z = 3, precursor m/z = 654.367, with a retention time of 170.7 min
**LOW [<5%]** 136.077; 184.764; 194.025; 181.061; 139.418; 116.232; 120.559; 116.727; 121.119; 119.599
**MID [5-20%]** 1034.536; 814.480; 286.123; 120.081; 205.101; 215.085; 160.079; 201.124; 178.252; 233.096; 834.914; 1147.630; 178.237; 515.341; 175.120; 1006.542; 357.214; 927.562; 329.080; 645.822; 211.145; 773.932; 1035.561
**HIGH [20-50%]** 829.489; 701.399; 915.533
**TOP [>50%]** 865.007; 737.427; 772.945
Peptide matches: not identified

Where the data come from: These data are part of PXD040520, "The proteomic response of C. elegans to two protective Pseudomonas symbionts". The sample under study is from Caenorhabditis elegans. Sample details: material: whole body; genotype: wild type; treatment: Pseudomonas lurida MYb11; time: 12 h post L4 (young adult); medium: peptone-free medium plates. Proteins were subjected to digestion with trypsin. How were the spectra acquired? On Orbitrap Fusion Lumos, using HCD.